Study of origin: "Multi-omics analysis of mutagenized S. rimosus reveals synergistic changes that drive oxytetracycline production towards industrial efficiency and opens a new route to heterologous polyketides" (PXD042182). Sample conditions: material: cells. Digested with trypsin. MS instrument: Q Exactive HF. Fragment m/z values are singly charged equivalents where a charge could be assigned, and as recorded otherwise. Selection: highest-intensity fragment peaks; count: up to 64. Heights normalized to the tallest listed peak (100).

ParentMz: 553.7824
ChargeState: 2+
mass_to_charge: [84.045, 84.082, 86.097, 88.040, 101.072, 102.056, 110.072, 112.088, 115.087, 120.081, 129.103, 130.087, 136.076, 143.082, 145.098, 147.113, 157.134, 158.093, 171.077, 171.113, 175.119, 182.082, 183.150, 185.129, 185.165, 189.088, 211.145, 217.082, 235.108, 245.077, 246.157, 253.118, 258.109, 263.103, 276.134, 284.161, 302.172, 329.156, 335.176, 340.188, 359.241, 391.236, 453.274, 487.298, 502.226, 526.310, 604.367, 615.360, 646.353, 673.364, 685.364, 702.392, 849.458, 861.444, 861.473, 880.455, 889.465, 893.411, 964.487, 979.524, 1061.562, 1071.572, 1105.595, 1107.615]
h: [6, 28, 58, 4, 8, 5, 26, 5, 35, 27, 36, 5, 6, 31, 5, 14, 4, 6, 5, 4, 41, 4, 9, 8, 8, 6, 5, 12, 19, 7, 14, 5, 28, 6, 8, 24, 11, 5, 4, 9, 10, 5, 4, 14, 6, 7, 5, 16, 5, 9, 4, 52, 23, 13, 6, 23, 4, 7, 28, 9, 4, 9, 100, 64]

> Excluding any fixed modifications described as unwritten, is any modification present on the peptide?
Nope.

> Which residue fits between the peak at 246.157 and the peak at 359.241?
Taking the difference yields 113.084, in agreement with leucine or isoleucine (L/I), residue mass 113.084.

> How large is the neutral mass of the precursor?
1105.550 Da, which is the difference m/z − 1.00728 multiplied by 2.

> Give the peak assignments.
Imm-L/I at 86.097, y(6) at 702.392, y(1) at 175.119, a(2) at 115.087, b(2) at 143.082, b(3) at 258.109, y(8) at 964.487, Imm-F at 120.081, y(7) at 849.458, y(5) at 615.360, y(4) at 487.298, y(2) at 246.157, y(3) at 359.241, Imm-Q at 101.072, Imm-Q-NH3 at 84.045, y(1)-NH3 at 158.093, Imm-R-NH3 at 112.088, y(6)-NH3 at 685.364, Imm-D at 88.040

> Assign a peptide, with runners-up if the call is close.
{"AADFSQQIAR": "near certain, 99%"}